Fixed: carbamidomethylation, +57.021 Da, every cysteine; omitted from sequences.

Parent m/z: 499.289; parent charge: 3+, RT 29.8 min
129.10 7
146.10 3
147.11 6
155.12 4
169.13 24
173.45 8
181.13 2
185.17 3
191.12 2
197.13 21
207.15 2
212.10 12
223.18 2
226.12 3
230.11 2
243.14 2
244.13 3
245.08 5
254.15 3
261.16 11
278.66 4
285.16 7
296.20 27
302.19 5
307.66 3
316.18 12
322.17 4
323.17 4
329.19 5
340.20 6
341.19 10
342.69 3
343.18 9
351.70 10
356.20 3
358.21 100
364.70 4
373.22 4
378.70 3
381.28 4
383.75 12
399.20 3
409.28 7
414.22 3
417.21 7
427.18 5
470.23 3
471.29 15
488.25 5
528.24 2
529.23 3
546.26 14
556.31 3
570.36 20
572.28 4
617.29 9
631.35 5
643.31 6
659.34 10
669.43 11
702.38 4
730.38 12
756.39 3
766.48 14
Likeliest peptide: [Delta:H(2)C(2)]-FKDEIAPVVIPNK [probable]
Theoretical neutral mass: 1494.8446 Da | Bond coverage: 11 of 12 | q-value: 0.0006 | Taxon: Fusobacterium nucleatum | Neutral mass: 1494.845 Da
Peaks accounted for:
147.11	y1+
261.16	y2+
358.21	y3+
471.29	y4+
570.36	y5+
669.43	y6+
766.48	y7+
383.75	y7++
302.19	b2+
417.21	b3+
546.26	b4+
659.34	b5+
730.38	b6+
414.22	b7++
129.10	y1-H2O+
244.13	y2-NH3+
340.20	y3-H2O+
341.19	y3-NH3+
285.16	b2-NH3+
528.24	b4-H2O+
529.23	b4-NH3+
146.10	a1+
631.35	a5+
702.38	a6+
169.13	int PV-CO
197.13	int PV
212.10	int PN
245.08	int DE
296.20	int PVV
409.28	int PVVI

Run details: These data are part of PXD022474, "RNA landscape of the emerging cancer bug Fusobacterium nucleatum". This one is from Fusobacterium nucleatum subsp. nucleatum ATCC 23726. Sample conditions: strain: ATCC 23726. Digestion protease: trypsin. Setup: Orbitrap Fusion, HCD.